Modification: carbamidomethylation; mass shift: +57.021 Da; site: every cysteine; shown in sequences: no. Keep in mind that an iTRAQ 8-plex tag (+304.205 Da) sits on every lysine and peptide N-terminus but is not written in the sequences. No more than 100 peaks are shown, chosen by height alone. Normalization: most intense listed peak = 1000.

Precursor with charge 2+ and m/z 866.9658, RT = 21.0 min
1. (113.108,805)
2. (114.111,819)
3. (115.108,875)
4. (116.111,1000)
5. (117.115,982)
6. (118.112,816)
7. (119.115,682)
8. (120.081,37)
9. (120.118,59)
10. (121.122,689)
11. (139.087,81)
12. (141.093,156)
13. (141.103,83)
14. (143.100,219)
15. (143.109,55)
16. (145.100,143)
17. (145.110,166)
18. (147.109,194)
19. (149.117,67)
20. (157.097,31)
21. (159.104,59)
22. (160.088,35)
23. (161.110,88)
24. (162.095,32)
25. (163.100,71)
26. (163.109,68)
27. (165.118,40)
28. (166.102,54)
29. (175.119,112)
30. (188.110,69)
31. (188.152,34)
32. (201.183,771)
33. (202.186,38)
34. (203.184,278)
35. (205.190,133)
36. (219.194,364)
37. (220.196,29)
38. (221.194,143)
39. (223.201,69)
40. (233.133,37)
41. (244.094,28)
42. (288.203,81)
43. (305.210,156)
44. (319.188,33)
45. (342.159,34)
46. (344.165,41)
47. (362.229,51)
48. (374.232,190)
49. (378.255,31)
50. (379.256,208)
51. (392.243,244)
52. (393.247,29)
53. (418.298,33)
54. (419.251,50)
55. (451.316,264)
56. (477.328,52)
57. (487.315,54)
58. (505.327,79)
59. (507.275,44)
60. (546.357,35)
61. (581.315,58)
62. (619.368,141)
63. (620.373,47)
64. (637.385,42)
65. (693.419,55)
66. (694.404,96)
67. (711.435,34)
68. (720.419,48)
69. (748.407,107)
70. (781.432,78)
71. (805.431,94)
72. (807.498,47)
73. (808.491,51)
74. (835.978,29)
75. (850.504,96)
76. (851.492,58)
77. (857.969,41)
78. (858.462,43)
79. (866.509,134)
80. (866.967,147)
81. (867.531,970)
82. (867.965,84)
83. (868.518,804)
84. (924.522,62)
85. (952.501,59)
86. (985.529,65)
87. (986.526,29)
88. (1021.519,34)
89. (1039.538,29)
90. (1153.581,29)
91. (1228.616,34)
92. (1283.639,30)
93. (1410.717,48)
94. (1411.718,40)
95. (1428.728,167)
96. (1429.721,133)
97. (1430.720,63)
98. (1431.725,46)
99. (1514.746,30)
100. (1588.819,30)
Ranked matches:
* SLNEGFSGGEK | confident
Mods: only the fixed ones | Formula: C61[13C]14H121N19[15N]2O25 | Mass error: -4.8 ppm | Intensity explained: 53% | Bond coverage: 10 of 10
Assignments: 451.316 = y1; 637.385 = y3; 694.404 = y4; 781.432 = y5; 985.529 = y7; 1228.616 = y9; 392.243 = b1; 505.327 = b2; 619.368 = b3; 748.407 = b4; 805.431 = b5; 952.501 = b6; 1039.538 = b7; 1153.581 = b9; 487.315 = b2-H2O; 1021.519 = b7-H2O; 477.328 = a2; 720.419 = a4; 857.969 = prec-H2O^2; 866.967 = prec^2; 244.094 = int(GGE); 305.210 = whole tag; 113.108 = tag reporter; 114.111 = tag reporter; 115.108 = tag reporter; 116.111 = tag reporter; 117.115 = tag reporter; 118.112 = tag reporter; 119.115 = tag reporter; 120.118 = tag reporter; 121.122 = tag reporter; 393.247 = b1+i; 620.373 = b3+i; 986.526 = y7+i

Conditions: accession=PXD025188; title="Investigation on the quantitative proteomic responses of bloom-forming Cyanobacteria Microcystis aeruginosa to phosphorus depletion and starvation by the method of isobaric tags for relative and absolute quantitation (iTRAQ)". The sample was sourced from Microcystis aeruginosa. Sample conditions: strain: FACHB-905; material: cells; medium: BG-11 with varied phosphorus; time: 7 days; mixed conditions: phosphorus 5.4 mg/L (2 replicates), 0.054 mg/L (3 replicates), 0 mg/L (3 replicates); fraction: SCX fraction 8. Proteins were subjected to digestion with trypsin. Run on Q Exactive HF, fragmented with HCD.